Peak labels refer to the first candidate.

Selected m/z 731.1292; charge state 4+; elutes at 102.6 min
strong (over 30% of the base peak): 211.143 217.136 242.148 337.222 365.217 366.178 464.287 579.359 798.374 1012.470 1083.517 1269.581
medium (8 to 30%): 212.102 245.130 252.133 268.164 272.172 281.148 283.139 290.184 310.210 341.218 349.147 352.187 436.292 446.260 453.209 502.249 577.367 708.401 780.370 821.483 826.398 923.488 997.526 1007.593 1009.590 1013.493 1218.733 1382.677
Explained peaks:
y4+	446.260
y7+ +NEH	826.398
y8+ +W	1012.470
y9+ +A	1083.517
y10+ +W	1269.581
y11+ +L	1382.677
y16++	923.488
b2+ +ML	245.130
b8-H2O+	798.374
a2+	217.136
internal PGP	252.133
internal GPL	268.164
internal PNA	283.139
internal PLV	310.210
internal PGPL	365.217
internal PGPLV	464.287
internal PGPLVL	577.367
Assignment: MLTSPNATIFPGPLVLWAWNEHAVEK
How sure: 90%
Mods: none | Elemental formula: C137H205N33O36S | Monoisotopic mass: 2920.4946 Da | Share of listed intensity explained: 47% | Cleavages seen: 8 of 25 | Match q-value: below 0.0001 | From protein: 2-oxoglutarate:ferredoxin oxidoreductase delta subunit (forD, A0A0K2G932) | Protein's organism: Nitrospira moscoviensis | Order taken from the database: M1-L2, T3-F10, P11-V15, N20-H22, A23-K26

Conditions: The analysed material came from Nitrospira moscoviensis. The sample: run type: fraction series; strain: M-1; genome: NZ_CP011801.1; material: cells; medium: NOB mineral salts medium with nitrite; setting: membrane bioreactor, steady state; extract: soluble protein fraction, high pH reversed-phase fractionated; fraction: high pH fraction 8. Protein digestion was performed with trypsin. Run on Q Exactive.